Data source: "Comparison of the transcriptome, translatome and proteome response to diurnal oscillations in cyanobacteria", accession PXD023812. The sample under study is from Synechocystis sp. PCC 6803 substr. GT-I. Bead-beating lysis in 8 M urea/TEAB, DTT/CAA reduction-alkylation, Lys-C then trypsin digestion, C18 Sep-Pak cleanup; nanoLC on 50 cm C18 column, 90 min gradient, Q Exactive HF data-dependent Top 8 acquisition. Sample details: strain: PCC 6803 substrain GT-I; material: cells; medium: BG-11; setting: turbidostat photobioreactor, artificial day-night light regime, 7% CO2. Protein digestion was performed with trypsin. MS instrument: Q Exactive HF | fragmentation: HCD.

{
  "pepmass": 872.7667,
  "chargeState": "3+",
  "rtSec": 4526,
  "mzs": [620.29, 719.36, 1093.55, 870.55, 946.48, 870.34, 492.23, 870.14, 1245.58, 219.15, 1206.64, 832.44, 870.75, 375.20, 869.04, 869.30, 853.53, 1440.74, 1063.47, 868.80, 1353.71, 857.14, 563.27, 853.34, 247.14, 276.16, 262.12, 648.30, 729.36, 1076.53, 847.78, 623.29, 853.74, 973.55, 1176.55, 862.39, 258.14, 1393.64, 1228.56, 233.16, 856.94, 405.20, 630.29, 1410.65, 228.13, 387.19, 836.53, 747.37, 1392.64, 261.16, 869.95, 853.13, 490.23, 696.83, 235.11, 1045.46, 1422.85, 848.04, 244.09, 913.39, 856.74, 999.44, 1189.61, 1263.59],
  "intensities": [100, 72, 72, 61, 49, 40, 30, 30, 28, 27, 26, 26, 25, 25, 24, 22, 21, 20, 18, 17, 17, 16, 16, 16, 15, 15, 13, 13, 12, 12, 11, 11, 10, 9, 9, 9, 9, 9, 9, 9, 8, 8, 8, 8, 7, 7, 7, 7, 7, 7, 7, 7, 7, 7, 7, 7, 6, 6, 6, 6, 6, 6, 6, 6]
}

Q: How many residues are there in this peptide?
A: It has 24 residues.

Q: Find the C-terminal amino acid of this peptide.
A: K, that is, lysine.

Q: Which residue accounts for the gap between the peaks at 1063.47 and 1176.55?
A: gap=113.08; residue=leucine or isoleucine (L/I); residue mass=113.08

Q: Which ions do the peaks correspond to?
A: y(2) +EK = 276.16 | y(3) +E = 405.20 | y(4) +S = 492.23 | y(5) +A = 563.27 | y(6) +G = 620.29 | y(7) +V = 719.36 | y(8) +L = 832.44 | y(9) +N = 946.48 | y(10) +F = 1093.55 | y(11) +L = 1206.64 | y(12) +F = 1353.71 | y(13) +S = 1440.74 | b(2) +FV = 247.14 | b(3) +Q = 375.20 | b(4) +D = 490.23 | b(6) +GT = 648.30 | b(7) +V = 747.37 | b(8) +D = 862.39 | b(10) +SN = 1063.47 | b(11) +L = 1176.55 | b(12) +S = 1263.59 | b(13) +F = 1410.65 | y(2)-H2O = 258.14 | y(3)-H2O = 387.19 | y(10)-NH3 = 1076.53 | y(11)-NH3 = 1189.61 | b(6)-H2O = 630.29 | b(7)-H2O = 729.36 | b(10)-H2O = 1045.46 | b(12)-H2O = 1245.58 | b(13)-H2O = 1392.64 | a(2) = 219.15 | VQ internal = 228.13 | FL-CO internal = 233.16 | SF internal = 235.11 | QD internal = 244.09 | FL internal = 261.16 | FN internal = 262.12 | b(13)-H2O iso1 = 1393.64

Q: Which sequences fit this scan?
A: FVQDGTVDSNLSFLFNLVGASEEK, 0.99

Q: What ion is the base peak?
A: mz=620.29; ion=y(6); description=the last 6 residues (GASEEK), charge 1+

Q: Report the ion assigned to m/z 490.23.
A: Identity of m/z 490.23: b(4) - the first 4 residues (FVQD), charge 1+.

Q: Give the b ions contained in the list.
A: b2, b3, b4, b6, b7, b8, b10, b11, b12 and b13.